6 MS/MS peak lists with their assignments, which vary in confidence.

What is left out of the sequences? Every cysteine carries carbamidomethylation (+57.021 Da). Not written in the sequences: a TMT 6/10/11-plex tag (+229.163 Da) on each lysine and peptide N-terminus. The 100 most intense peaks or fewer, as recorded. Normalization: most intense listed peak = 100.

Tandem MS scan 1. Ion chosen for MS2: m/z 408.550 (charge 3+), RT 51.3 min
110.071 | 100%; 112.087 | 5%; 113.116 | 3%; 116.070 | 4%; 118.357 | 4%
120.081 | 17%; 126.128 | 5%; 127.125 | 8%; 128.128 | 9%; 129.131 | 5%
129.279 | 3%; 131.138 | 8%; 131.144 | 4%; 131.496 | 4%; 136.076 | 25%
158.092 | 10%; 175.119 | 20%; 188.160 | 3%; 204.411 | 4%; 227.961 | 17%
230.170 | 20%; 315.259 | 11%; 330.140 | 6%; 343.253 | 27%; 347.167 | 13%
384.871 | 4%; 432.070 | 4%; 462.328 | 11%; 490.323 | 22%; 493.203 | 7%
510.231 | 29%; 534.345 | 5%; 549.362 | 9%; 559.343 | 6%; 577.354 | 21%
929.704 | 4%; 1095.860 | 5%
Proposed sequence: LFSHYGDR (0.95)
Modified residues: only the fixed ones; Bonds covered: 6 of 7; From protein: Myosin heavy chain-like, isoform B (Mhcl, Q8INC3)
Fragment ions:
m/z 175.119: y(1)
m/z 347.167: y(3)
m/z 510.231: y(4)
m/z 343.253: b(1)
m/z 490.323: b(2)
m/z 577.354: b(3)
m/z 158.092: y(1)-NH3
m/z 330.140: y(3)-NH3
m/z 493.203: y(4)-NH3
m/z 559.343: b(3)-H2O
m/z 315.259: a(1)
m/z 462.328: a(2)
m/z 549.362: a(3)
m/z 110.071: Imm-H
m/z 112.087: Imm-R-NH3
m/z 120.081: Imm-F
m/z 136.076: Imm-Y
m/z 230.170: whole tag
m/z 126.128: reporter ion
m/z 127.125: reporter ion
m/z 128.128: reporter ion
m/z 129.131: reporter ion
m/z 131.138: reporter ion
m/z 131.144: reporter ion

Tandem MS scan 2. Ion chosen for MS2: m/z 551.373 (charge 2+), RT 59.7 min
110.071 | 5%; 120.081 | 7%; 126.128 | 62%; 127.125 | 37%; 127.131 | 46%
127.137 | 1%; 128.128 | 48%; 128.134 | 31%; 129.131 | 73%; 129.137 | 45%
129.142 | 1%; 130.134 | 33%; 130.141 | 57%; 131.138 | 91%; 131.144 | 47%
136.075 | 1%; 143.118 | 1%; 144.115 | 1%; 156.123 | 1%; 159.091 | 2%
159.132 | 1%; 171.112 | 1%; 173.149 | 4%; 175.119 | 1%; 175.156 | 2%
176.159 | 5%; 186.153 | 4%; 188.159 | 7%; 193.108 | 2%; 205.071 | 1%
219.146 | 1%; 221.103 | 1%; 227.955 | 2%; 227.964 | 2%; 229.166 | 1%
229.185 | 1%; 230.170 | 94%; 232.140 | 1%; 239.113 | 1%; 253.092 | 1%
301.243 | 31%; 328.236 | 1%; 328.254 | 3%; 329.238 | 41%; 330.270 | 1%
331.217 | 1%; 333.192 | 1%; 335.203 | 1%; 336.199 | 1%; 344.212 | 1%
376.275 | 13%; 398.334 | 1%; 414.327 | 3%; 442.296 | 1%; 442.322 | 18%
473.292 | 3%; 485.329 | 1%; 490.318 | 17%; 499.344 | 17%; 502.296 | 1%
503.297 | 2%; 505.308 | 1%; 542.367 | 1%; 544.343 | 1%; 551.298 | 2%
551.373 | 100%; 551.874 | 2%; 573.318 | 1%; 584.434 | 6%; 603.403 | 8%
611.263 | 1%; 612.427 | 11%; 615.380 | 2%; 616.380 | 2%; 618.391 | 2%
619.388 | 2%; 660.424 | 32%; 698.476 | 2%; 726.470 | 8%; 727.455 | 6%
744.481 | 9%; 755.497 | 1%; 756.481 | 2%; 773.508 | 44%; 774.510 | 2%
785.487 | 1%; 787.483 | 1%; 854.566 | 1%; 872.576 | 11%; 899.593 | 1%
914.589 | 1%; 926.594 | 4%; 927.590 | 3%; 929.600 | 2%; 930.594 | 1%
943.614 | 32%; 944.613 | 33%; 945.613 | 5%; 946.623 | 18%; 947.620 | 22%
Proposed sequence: VLGLGGK (0.60)
Fragment ions:
m/z 376.275: y(1)
m/z 490.318: y(3)
m/z 603.403: y(4)
m/z 660.424: y(5)
m/z 773.508: y(6)
m/z 329.238: b(1)
m/z 442.322: b(2)
m/z 499.344: b(3)
m/z 612.427: b(4)
m/z 726.470: b(6)
m/z 473.292: y(3)-NH3
m/z 756.481: y(6)-NH3
m/z 301.243: a(1)
m/z 414.327: a(2)
m/z 584.434: a(4)
m/z 698.476: a(6)
m/z 542.367: p-H2O(2+)
m/z 551.373: p(2+)
m/z 143.118: int(LG-CO)
m/z 171.112: int(LG)
m/z 230.170: whole tag
m/z 126.128: reporter ion
m/z 127.125: reporter ion
m/z 127.131: reporter ion
m/z 127.137: reporter ion
m/z 128.128: reporter ion
m/z 128.134: reporter ion
m/z 129.131: reporter ion
m/z 129.137: reporter ion
m/z 129.142: reporter ion
m/z 130.134: reporter ion
m/z 130.141: reporter ion
m/z 131.138: reporter ion
m/z 131.144: reporter ion
m/z 551.874: p(2+) M+1
m/z 774.510: y(6) M+1

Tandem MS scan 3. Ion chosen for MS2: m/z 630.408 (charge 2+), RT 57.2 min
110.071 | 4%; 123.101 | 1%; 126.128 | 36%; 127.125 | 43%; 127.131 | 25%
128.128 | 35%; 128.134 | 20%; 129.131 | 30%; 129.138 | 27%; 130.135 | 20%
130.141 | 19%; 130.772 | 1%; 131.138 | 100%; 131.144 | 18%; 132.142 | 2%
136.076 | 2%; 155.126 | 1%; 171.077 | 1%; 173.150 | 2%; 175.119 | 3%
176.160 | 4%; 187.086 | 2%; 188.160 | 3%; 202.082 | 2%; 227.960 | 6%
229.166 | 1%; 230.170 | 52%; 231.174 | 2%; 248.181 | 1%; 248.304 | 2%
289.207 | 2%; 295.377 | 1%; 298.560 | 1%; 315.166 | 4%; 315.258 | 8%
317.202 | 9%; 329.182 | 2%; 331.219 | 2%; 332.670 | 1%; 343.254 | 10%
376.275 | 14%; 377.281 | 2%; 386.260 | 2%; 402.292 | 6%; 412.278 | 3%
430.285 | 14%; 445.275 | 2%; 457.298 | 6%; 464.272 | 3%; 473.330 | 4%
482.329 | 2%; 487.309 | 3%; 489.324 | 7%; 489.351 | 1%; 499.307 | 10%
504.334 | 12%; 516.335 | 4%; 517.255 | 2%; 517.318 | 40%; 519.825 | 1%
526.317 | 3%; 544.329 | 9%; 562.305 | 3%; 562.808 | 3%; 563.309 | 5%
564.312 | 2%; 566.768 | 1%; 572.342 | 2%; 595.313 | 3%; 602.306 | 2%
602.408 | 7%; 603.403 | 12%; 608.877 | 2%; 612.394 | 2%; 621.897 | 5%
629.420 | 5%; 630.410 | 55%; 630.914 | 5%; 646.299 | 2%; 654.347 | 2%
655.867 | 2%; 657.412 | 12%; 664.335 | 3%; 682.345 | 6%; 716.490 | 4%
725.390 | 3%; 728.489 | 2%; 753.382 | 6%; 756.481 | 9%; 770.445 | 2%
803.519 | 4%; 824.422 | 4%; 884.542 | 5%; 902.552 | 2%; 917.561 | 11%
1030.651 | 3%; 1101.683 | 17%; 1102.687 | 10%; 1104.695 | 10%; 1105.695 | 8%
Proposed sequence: INSIVQK (0.85)
Modified residues: only the fixed ones; Bonds covered: 6 of 6
Fragment ions:
m/z 376.275: y(1)
m/z 504.334: y(2)
m/z 603.403: y(3)
m/z 716.490: y(4)
m/z 803.519: y(5)
m/z 917.561: y(6)
m/z 343.254: b(1)
m/z 457.298: b(2)
m/z 544.329: b(3)
m/z 657.412: b(4)
m/z 756.481: b(5)
m/z 884.542: b(6)
m/z 487.309: y(2)-NH3
m/z 526.317: b(3)-H2O
m/z 315.258: a(1)
m/z 516.335: a(3)
m/z 629.420: a(4)
m/z 728.489: a(5)
m/z 621.897: p-NH3(2+)
m/z 630.410: p(2+)
m/z 315.166: int(NSI)
m/z 230.170: whole tag
m/z 126.128: reporter ion
m/z 127.125: reporter ion
m/z 127.131: reporter ion
m/z 128.128: reporter ion
m/z 128.134: reporter ion
m/z 129.131: reporter ion
m/z 129.138: reporter ion
m/z 130.135: reporter ion
m/z 130.141: reporter ion
m/z 131.138: reporter ion
m/z 131.144: reporter ion
m/z 132.142: reporter ion M+1
m/z 231.174: whole tag M+1
m/z 377.281: y(1) M+1
m/z 630.914: p(2+) M+1

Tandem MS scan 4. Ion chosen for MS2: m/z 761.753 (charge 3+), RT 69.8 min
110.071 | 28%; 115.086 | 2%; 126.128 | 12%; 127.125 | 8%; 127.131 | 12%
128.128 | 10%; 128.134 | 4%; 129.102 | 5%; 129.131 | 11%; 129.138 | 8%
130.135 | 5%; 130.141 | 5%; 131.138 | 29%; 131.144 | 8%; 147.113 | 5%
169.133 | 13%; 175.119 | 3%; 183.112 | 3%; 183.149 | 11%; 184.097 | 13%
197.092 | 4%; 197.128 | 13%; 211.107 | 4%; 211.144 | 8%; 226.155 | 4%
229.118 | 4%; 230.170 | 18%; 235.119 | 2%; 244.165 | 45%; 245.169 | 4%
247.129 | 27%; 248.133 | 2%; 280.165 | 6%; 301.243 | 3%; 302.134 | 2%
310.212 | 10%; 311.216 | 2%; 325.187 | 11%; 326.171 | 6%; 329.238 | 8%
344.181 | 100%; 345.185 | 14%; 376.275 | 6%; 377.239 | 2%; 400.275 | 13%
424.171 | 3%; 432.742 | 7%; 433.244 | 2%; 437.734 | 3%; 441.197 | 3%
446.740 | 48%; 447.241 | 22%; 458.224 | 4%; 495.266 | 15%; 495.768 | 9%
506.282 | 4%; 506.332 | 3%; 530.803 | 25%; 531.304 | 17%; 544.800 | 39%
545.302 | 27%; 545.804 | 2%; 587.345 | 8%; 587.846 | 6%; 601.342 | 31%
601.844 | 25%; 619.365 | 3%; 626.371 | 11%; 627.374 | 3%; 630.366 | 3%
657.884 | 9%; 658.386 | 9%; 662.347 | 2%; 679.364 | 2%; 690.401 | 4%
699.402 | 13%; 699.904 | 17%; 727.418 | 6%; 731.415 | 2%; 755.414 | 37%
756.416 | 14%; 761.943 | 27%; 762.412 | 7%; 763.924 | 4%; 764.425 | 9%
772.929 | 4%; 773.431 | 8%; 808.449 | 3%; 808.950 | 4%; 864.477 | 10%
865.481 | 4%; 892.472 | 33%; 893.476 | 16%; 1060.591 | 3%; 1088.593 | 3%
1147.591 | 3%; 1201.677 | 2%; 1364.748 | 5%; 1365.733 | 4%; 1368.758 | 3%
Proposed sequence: no confident match

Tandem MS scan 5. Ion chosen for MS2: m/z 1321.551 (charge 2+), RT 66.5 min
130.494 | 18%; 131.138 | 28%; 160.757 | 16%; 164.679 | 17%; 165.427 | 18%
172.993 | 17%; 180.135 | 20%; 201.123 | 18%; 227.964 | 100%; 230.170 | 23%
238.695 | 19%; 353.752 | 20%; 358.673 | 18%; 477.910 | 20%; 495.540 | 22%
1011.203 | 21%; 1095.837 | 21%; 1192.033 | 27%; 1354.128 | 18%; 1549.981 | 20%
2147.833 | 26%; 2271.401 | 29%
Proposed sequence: no reliable match

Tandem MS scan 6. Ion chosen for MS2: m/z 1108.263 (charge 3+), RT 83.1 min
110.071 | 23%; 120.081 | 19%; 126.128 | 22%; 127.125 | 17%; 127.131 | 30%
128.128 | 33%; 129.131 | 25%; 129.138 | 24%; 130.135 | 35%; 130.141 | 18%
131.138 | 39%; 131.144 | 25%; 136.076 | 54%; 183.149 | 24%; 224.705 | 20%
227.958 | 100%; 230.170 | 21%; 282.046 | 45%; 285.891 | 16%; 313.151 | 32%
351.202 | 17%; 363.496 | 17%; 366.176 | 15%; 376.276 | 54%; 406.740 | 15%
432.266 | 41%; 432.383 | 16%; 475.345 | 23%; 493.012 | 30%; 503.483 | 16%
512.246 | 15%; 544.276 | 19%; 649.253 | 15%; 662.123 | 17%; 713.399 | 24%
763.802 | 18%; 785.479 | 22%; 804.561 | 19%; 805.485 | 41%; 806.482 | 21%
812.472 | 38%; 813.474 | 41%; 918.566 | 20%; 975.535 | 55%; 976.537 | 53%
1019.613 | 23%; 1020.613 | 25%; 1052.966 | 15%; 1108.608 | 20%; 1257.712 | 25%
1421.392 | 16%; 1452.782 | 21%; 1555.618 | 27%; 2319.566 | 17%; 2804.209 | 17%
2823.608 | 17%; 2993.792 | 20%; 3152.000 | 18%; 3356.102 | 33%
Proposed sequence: unidentified

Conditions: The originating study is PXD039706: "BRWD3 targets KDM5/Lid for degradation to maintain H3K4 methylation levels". Sample organism: Drosophila melanogaster. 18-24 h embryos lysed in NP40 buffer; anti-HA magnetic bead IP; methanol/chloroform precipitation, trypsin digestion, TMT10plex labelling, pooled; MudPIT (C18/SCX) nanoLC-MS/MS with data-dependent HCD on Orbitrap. Sample conditions: material: embryos; time: 18-24 h after egg laying; extract: anti-HA immunoprecipitation; mixed conditions: BRWD3-HA IP and Oregon-R control IP, 3 replicates each. The proteins underwent trypsin digestion. MS2 spectra: HCD, acquired on Orbitrap Fusion.